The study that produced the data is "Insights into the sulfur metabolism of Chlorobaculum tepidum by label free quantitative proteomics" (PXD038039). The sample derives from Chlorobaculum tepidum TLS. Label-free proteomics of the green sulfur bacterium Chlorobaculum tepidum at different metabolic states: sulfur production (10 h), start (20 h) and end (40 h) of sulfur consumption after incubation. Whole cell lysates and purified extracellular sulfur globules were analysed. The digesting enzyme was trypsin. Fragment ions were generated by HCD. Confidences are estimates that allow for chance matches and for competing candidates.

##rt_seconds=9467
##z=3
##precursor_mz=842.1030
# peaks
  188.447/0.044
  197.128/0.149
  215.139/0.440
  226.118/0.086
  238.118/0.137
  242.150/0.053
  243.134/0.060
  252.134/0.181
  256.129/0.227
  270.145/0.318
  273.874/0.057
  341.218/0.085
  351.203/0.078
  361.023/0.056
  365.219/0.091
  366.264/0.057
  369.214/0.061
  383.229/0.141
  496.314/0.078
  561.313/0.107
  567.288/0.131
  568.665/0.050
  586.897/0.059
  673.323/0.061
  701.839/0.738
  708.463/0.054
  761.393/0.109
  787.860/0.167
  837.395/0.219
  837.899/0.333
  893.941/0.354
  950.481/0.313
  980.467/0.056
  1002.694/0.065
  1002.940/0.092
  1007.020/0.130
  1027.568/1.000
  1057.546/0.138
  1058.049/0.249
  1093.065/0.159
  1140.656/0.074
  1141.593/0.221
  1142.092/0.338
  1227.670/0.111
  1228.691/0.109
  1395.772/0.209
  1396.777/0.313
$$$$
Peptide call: EIPATLLLVGDGPDRSEAETWVR, probability 99%
Formula: C111H178N30O37 | Theoretical neutral mass: 2523.2969 Da | Precursor mass error: -3.9 ppm | Bonds covered: 13 of 22 | Observed mass: 2523.287 Da
Peak assignments: 561.313 -> y4, 761.393 -> y6, 567.288 -> y9 2+, 673.323 -> y11 2+, 701.839 -> y12 2+, 787.860 -> y14 2+, 837.395 -> y15 2+, 893.941 -> y16 2+, 950.481 -> y17 2+, 1007.020 -> y18 2+, 1057.546 -> y19 2+, 1093.065 -> y20 2+, 1141.593 -> y21 2+, 243.134 -> b2, 215.139 -> a2, 252.134 -> internal PAT-H2O, 270.145 -> internal PAT, 383.229 -> internal IPAT, 496.314 -> internal PATLL, 837.899 -> y15 2+ iso1, 1058.049 -> y19 2+ iso1, 1142.092 -> y21 2+ iso1